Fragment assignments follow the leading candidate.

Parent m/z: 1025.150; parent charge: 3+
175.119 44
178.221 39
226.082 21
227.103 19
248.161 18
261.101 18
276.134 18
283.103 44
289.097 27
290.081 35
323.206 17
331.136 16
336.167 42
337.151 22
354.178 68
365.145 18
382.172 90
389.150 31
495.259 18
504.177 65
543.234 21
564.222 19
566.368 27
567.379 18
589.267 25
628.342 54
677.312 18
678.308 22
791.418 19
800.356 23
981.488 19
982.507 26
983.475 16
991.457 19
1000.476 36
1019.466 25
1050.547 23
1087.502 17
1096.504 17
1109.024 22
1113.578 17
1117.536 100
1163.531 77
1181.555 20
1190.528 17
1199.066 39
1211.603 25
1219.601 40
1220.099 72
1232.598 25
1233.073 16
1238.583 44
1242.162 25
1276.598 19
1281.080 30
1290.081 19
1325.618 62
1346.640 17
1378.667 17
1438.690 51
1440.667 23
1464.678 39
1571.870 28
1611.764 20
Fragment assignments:
ion	m/z
y1	175.119
a2	261.101
b2	289.097
int(PVGGPS)	495.259
b4	564.222
b5	677.312
y6	800.356
y8	1000.476
y18²⁺	1019.466
y20-NH3²⁺	1109.024
y20²⁺	1117.536
y9	1163.531
y21²⁺	1199.066
y10	1276.598
y12	1464.678
y13	1611.764
Ranking:
#1 NC[Propionamide]FQLYPVGGPSQFSTIYSLNMEHNR 0.40
Neutral mass: 3072.428 Da

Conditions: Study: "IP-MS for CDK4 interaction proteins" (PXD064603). Sample organism: Homo sapiens. Sample details: strain: HEK-293T; material: cells; genotype: Flag empty vector; treatment: anti-Flag immunoprecipitation; time: 48 h after transfection; extract: Flag M2-agarose pull-down, SDS-PAGE. Proteins were digested with trypsin. Run on Orbitrap Fusion Lumos, fragmented with HCD.